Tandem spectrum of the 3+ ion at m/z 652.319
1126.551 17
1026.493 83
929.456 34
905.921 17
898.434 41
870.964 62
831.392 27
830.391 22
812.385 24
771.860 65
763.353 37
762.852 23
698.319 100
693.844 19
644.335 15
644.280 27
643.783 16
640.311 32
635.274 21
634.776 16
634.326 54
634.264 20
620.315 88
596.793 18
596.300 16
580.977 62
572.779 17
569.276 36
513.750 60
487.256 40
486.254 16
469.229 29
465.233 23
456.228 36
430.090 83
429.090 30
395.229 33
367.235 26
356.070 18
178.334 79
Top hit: ELGISDNTVQSLESMGFK - 90%
Modified residues: none; Formula: C83H135N21O31S; Cleavages seen: 6 of 17; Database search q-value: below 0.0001; From protein: DEAD-box ATP-dependent RNA helicase CshA (cshA, Q99SH6); Location: 6-23; Organism: Staphylococcus aureus; Order taken from the database: E1-I4, S5-T8, S11-L12, S14-K18
Ions assigned:
| m/z | ion |
|---|---|
| 395.229 | b(4)-H2O |
| 513.750 | y(9)++ |
| 569.276 | y(5) |
| 698.319 | y(6) |
| 762.852 | y(14)-H2O++ |
| 763.353 | y(14)-NH3++ |
| 771.860 | y(14)++ |
| 812.385 | b(8)-H2O |
| 830.391 | b(8) |
| 898.434 | y(8) |
| 929.456 | b(9) |
| 1026.493 | y(9) |

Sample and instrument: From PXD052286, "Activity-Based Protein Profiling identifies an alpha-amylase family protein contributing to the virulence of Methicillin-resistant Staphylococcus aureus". organism=Staphylococcus aureus. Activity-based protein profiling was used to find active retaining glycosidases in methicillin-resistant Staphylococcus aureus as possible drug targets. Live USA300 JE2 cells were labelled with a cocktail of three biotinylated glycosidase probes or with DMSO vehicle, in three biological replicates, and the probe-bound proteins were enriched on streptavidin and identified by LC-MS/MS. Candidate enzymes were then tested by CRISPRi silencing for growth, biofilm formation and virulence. Recorded for this sample: strain: USA300 JE2; material: cells; medium: tryptic soy agar with 100 mM MgCl2; time: 24 h growth; extract: streptavidin enrichment of probe-labelled proteins. The sample was digested using trypsin. Acquisition: CID on LTQ Orbitrap.